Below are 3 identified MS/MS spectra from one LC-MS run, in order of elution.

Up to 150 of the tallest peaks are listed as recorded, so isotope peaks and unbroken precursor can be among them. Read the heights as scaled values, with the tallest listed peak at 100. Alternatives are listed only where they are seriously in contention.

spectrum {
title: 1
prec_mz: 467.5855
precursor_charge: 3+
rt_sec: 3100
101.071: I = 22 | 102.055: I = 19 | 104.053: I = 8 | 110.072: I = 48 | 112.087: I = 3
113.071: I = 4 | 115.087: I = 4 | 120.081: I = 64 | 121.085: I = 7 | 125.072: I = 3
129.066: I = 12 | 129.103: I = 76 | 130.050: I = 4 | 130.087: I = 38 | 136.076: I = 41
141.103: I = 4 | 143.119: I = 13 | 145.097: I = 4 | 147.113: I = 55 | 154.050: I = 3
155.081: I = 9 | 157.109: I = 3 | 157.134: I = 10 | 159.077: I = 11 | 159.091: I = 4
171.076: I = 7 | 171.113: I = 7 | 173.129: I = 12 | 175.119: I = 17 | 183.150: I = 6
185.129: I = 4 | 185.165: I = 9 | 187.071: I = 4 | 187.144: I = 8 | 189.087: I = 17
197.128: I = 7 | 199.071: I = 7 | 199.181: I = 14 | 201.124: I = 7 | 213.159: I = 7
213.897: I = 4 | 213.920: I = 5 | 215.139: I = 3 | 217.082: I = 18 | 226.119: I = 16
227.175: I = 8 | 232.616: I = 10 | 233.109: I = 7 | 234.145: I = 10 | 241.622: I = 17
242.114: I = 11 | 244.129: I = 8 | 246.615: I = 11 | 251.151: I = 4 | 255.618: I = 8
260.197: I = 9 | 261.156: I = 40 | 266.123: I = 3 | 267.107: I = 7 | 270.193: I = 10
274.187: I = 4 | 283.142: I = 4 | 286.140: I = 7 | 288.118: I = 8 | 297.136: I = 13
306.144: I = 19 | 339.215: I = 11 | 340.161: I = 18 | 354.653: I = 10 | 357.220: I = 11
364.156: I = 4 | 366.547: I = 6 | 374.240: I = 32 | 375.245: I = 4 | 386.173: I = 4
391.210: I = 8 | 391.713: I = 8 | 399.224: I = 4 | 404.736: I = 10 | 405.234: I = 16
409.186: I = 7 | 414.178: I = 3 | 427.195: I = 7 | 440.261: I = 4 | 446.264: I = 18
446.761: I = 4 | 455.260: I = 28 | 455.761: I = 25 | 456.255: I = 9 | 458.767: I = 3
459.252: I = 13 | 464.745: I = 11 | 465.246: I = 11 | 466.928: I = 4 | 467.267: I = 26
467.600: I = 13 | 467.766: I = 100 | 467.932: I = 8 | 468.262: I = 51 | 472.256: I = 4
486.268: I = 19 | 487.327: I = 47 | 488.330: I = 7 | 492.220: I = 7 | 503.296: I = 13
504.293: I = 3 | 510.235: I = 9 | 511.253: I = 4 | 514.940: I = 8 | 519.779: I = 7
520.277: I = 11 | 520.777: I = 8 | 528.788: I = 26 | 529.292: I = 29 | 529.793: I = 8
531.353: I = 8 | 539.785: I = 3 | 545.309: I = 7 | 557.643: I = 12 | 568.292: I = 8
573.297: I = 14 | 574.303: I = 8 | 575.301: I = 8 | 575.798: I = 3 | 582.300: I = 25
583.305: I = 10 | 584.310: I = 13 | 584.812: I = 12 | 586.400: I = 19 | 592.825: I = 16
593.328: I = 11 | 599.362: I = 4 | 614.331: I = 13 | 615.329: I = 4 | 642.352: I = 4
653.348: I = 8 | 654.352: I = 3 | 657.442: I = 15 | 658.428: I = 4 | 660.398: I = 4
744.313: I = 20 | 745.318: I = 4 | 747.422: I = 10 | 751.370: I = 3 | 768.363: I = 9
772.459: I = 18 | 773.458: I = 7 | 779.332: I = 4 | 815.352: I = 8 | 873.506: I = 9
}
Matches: {"PGANSTTDAVLLNK": "confident"}
Monoisotopic mass: 1399.7307 Da
Share of listed intensity explained: 25%
Bonds covered: 12 of 13
Organism: Mus musculus
Order not fixed by the main ion series: P1-G2
Annotation: 129.103 is y1-H2O; 130.087 is y1-NH3; 147.113 is y1; 155.081 is b2; 226.119 is b3; 244.129 is y2-NH3; 261.156 is y2; 286.140 is internal-DAV; 288.118 is internal-TDA; 340.161 is b4; 374.240 is y3; 375.245 is y3 iso1; 399.224 is internal-DAVL; 409.186 is b5-H2O; 427.195 is b5; 487.327 is y4; 488.330 is y4 iso1; 510.235 is b6-H2O; 586.400 is y5; 744.313 is b8; 745.318 is b8 iso1; 772.459 is y7; 773.458 is y7 iso1; 815.352 is b9; 873.506 is y8

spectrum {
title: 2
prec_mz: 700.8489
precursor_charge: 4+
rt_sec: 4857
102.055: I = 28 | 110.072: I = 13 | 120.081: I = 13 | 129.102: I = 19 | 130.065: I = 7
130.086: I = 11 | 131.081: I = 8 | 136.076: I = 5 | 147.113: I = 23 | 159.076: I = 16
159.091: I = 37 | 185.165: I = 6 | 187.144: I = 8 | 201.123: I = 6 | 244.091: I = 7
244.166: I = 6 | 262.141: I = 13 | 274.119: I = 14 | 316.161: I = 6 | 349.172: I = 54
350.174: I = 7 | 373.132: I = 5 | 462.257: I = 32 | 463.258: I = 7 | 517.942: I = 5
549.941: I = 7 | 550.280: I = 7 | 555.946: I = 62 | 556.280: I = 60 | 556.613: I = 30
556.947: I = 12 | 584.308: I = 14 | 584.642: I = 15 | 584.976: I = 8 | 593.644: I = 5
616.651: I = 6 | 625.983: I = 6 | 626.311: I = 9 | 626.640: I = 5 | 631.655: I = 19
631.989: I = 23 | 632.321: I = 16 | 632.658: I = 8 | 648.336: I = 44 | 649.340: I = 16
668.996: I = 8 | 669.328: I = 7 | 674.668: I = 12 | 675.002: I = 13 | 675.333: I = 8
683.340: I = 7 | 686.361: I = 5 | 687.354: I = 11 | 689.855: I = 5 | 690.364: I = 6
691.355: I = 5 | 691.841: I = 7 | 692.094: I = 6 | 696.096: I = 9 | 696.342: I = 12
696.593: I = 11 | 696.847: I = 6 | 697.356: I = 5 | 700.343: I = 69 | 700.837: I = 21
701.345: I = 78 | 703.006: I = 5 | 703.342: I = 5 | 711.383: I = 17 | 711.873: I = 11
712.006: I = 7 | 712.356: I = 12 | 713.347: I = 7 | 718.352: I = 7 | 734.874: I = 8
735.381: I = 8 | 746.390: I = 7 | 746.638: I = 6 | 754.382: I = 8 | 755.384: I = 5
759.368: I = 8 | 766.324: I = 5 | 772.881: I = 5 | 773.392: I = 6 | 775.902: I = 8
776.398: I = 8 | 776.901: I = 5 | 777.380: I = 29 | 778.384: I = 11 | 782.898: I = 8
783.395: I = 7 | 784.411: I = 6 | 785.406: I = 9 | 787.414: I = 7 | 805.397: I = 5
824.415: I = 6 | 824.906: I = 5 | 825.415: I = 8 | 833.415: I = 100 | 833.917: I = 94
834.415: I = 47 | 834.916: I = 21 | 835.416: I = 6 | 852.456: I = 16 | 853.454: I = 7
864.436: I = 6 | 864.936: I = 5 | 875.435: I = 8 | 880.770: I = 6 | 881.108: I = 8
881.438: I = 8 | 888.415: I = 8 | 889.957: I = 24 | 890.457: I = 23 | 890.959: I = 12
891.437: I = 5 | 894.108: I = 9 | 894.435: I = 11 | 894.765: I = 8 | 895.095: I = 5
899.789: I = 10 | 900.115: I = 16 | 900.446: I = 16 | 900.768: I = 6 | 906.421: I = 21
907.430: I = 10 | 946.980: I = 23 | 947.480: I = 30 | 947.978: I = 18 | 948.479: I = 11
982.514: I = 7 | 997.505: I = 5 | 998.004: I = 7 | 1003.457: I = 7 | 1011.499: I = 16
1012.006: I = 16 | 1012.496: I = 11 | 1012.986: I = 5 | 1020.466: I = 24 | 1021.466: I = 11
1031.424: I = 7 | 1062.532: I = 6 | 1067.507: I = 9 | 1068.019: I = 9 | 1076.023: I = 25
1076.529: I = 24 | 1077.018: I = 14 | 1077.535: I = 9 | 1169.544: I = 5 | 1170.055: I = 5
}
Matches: {"TGEVMRILPRMHEDINEEWISDK selected as M+2": "confident"}
Monoisotopic mass: 2797.3527 Da
Share of listed intensity explained: 67%
Bonds covered: 13 of 22
Organism: Mus musculus
Order not fixed by the main ion series: T1-G2, E3-I7, L8-H12
Annotation: 102.055 is immonium E; 110.072 is immonium H; 129.102 is y1-H2O; 130.086 is y1-NH3; 131.081 is a2; 147.113 is y1; 159.076 is b2; 159.091 is immonium W; 201.123 is internal-IS; 244.091 is internal-NE; 262.141 is y2; 316.161 is y5-NH3^2+; 349.172 is y3; 350.174 is y3 iso1; 462.257 is y4; 463.258 is y4 iso1; 555.946 is b14^3+; 556.280 is b14^3+ iso1; 556.613 is b14^3+ iso2; 556.947 is b14^3+ iso3; 593.644 is b15^3+; 631.655 is b16^3+; 631.989 is b16^3+ iso1; 632.321 is b16^3+ iso2; 632.658 is b16^3+ iso3; 648.336 is y5; 649.340 is y5 iso1; 674.668 is b17^3+; 675.002 is b17^3+ iso1; 675.333 is b17^3+ iso2; 696.096 is p-NH3^4+; 696.342 is p-NH3^4+ iso1; 696.593 is p-NH3^4+ iso2; 696.847 is p-NH3^4+ iso3; 700.343 is p^4+; 711.383 is b12^2+; 759.368 is y6-H2O; 775.902 is b13^2+; 776.398 is b13^2+ iso1; 776.901 is b13^2+ iso2; 777.380 is y6; 778.384 is y6 iso1; 787.414 is b7; 824.415 is b14-H2O^2+; 833.415 is b14^2+; 833.917 is b14^2+ iso1; 834.415 is b14^2+ iso2; 834.916 is b14^2+ iso3; 880.770 is y21^3+; 881.108 is y21^3+ iso1; 881.438 is y21^3+ iso2; 888.415 is y7-H2O; 889.957 is b15^2+; 890.457 is b15^2+ iso1; 890.959 is b15^2+ iso2; 906.421 is y7; 907.430 is y7 iso1; 946.980 is b16^2+; 947.480 is b16^2+ iso1; 947.978 is b16^2+ iso2; 948.479 is b16^2+ iso3; 1011.499 is b17^2+; 1012.006 is b17^2+ iso1; 1020.466 is y8; 1021.466 is y8 iso1; 1067.507 is b18-NH3^2+; 1076.023 is b18^2+; 1076.529 is b18^2+ iso1

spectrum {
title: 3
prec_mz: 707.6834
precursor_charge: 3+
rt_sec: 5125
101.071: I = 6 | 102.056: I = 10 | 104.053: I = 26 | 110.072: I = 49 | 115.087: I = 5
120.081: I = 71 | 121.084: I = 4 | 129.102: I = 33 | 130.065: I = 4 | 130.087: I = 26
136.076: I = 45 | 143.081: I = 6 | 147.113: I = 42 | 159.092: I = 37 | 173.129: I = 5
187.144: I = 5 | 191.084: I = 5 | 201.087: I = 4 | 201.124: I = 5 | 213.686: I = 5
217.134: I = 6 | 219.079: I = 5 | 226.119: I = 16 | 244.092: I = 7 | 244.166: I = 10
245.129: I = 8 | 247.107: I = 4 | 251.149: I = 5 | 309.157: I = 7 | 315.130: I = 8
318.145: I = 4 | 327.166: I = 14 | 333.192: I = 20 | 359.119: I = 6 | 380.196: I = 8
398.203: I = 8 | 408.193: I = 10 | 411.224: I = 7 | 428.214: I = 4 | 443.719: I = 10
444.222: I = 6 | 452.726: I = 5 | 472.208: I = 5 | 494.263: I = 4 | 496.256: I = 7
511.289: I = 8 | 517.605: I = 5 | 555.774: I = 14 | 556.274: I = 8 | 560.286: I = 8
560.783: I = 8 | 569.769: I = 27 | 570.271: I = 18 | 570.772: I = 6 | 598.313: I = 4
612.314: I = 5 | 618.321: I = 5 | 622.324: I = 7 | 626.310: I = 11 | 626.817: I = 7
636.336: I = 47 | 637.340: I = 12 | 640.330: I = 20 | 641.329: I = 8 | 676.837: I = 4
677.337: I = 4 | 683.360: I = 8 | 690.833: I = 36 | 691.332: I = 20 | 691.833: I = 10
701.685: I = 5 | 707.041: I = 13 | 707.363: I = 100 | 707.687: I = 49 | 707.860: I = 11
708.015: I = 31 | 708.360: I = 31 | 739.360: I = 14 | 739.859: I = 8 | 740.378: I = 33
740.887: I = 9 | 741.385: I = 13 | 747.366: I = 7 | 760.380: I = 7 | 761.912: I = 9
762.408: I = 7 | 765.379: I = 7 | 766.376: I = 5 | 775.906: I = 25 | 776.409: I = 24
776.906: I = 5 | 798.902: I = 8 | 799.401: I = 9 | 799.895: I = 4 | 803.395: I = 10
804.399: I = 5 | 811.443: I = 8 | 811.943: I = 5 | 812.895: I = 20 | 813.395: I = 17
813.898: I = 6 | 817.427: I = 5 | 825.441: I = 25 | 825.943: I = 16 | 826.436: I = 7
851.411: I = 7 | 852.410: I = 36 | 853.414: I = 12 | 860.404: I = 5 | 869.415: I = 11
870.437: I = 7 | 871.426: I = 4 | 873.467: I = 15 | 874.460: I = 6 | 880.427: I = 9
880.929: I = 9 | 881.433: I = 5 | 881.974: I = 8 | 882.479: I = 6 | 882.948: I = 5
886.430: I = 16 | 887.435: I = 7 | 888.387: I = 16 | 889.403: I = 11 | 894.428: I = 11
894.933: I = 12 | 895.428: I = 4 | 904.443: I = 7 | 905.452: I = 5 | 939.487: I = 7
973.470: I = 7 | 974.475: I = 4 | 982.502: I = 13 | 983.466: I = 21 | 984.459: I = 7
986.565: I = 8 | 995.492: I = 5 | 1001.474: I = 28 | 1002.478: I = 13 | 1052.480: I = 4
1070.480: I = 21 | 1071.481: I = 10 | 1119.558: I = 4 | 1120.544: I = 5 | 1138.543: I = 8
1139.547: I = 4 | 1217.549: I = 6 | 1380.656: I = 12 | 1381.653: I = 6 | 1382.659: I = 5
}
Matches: {"MDEVRQELHLEPFYWK selected as M+1": "confident"}
Monoisotopic mass: 2119.0197 Da
Share of listed intensity explained: 48%
Bonds covered: 9 of 15
Organism: Mus musculus
Order not fixed by the main ion series: M1-E7
Annotation: 101.071 is immonium Q; 102.056 is immonium E; 104.053 is immonium M; 110.072 is immonium H; 120.081 is immonium F; 121.084 is immonium F iso1; 129.102 is y1-H2O; 130.087 is y1-NH3; 136.076 is immonium Y; 147.113 is y1; 159.092 is immonium W; 217.134 is internal-PF-CO; 219.079 is a2; 245.129 is internal-PF; 251.149 is internal-LH; 333.192 is y2; 380.196 is internal-ELH; 408.193 is internal-PFY; 496.256 is y3; 560.286 is y8^2+; 560.783 is y8^2+ iso1; 569.769 is b9^2+; 570.271 is b9^2+ iso1; 570.772 is b9^2+ iso2; 626.310 is b10^2+; 626.817 is b10^2+ iso1; 690.833 is b11^2+; 691.332 is b11^2+ iso1; 691.833 is b11^2+ iso2; 739.360 is b12^2+; 739.859 is b12^2+ iso1; 740.378 is y5; 741.385 is y5 iso1; 812.895 is b13^2+; 813.395 is b13^2+ iso1; 813.898 is b13^2+ iso2; 851.411 is y6-H2O; 852.410 is y6-H2O iso1; 853.414 is y6-H2O iso2; 869.415 is y6; 888.387 is b7; 894.428 is b14^2+; 894.933 is b14^2+ iso1; 895.428 is b14^2+ iso2; 982.502 is y7; 983.466 is b8-H2O; 1001.474 is b8; 1002.478 is b8 iso1; 1119.558 is y8; 1138.543 is b9; 1139.547 is b9 iso1; 1380.656 is b11; 1381.653 is b11 iso1; 1382.659 is b11 iso2

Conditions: The sample derives from Mus musculus. Brain regions lysed in SDS; MED FASP digestion with LysC then trypsin without cysteine alkylation; LC-MS/MS on Q Exactive HF; MaxQuant analysis with total protein approach quantification. Proteolysis was carried out with trypsin. Spectra from Q Exactive HF, fragmentation method HCD.